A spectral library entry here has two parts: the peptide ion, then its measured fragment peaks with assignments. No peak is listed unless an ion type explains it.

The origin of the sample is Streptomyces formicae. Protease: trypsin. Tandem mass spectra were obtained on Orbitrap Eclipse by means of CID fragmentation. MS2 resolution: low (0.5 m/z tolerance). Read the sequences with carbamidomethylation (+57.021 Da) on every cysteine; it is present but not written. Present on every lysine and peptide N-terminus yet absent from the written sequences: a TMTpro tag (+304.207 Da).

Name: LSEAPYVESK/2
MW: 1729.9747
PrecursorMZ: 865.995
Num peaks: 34
390.29 5 a1
418.29 22 b1
451.32 9 y1
505.35 9 b2
538.36 26 y2
606.36 3 a3
616.41 5 b3-H2O
634.44 39 b3
635.40 3 b3 13C
649.43 3 y3-H2O
667.45 26 y3
677.43 7 a4
705.44 75 b4
706.48 8 b4 13C
766.53 10 y4
856.98 16 p-H2O++
929.57 4 y5
937.62 6 a6
965.49 12 b6
1008.58 6 y6-H2O
1026.60 100 y6
1027.62 14 y6 13C
1036.62 3 a7
1064.65 26 b7
1065.62 3 b7 13C
1097.62 37 y7
1098.63 6 y7 13C
1193.66 31 b8
1194.67 5 b8 13C
1226.70 9 y8
1280.67 12 b9
1295.63 3 y9-H2O
1313.76 49 y9
1314.70 7 y9 13C
Conf.: 99%

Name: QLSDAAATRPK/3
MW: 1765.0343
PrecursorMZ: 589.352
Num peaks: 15
410.15 5 b5++
445.69 8 b6++
451.33 4 y1
509.81 100 y7++
546.31 3 b2
548.33 34 y2
549.37 5 y2 13C
567.32 4 y8++
609.86 22 b9++
667.40 18 y10++
731.38 5 b4-NH3
748.40 58 b4
749.24 10 b4 13C
1018.66 2 y7
1220.61 3 y9
Conf.: 99%